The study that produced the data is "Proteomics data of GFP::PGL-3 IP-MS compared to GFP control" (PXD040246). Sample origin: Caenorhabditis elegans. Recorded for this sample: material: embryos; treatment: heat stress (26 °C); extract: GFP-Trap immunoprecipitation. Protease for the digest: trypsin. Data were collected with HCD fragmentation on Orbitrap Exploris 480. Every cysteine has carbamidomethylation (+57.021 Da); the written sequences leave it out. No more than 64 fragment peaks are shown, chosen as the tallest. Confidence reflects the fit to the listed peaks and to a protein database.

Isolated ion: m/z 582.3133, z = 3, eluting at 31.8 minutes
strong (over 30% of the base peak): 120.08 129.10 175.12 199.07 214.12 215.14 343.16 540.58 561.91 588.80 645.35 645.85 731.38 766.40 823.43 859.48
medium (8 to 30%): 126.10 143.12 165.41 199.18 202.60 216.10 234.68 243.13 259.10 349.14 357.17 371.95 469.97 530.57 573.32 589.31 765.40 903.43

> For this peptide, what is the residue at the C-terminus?
Arginine (R)

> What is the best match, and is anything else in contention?
VNEIIESTKPISCVR, 0.99

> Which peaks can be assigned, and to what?
  175.12 y(1)
  731.38 y(6)
  859.48 y(7)
  588.80 y(10)(2+)
  645.35 y(11)(2+)
  766.40 y(13)(2+)
  823.43 y(14)(2+)
  214.12 b(2)
  343.16 b(3)
  645.85 y(11)(2+) 13C

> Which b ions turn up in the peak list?
b2 and b3.

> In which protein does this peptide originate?
Small-subunit processome Utp12 domain-containing protein (CELE_F13H8.2, Q19433), residues 53 to 67.